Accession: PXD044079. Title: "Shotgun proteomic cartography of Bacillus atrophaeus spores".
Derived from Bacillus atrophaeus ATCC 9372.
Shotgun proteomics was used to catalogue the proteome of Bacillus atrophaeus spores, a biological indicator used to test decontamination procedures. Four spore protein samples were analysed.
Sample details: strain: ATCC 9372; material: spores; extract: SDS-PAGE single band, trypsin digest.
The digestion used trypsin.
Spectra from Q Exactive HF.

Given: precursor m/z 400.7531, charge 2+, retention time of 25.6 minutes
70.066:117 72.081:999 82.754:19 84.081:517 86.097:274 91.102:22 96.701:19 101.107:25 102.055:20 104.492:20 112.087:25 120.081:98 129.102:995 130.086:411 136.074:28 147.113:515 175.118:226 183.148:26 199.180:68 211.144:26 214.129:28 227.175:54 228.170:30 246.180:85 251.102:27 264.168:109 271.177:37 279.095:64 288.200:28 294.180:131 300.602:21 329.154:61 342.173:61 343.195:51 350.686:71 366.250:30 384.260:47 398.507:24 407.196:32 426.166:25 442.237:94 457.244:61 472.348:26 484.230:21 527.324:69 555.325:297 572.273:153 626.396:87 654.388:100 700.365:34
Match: GRDLLVK, probability 0.99
Theoretical neutral mass: 799.4916 Da; From protein: Zinc-type alcohol dehydrogenase-like protein (BATR1942_01760, A0ABM5LU97); Species: Bacillus atrophaeus; Precursor neutral mass: 799.492 Da; Order taken from the database: G1-R2
Explained peaks:
70.066 117 unknown
72.081 999 immonium V
82.754 19 unknown
84.081 517 immonium K-NH3
86.097 274 immonium L/I
91.102 22 unknown
96.701 19 unknown
101.107 25 immonium K
102.055 20 unknown
104.492 20 unknown
112.087 25 immonium R-NH3
120.081 98 unknown
129.102 995 y1-H2O
130.086 411 y1-NH3
136.074 28 unknown
147.113 515 y1
175.118 226 unknown
183.148 26 unknown
199.180 68 int. LL-CO
211.144 26 unknown
214.129 28 b2
227.175 54 int. LL
228.170 30 y2-H2O
246.180 85 y2
251.102 27 unknown
264.168 109 unknown
271.177 37 unknown
279.095 64 unknown
288.200 28 unknown
294.180 131 unknown
300.602 21 unknown
329.154 61 b3
342.173 61 unknown
343.195 51 unknown
350.686 71 unknown
366.250 30 unknown
384.260 47 unknown
398.507 24 unknown
407.196 32 unknown
426.166 25 unknown
442.237 94 b4
457.244 61 unknown
472.348 26 y4
484.230 21 unknown
527.324 69 a5
555.325 297 b5
572.273 153 unknown
626.396 87 a6
654.388 100 b6
700.365 34 unknown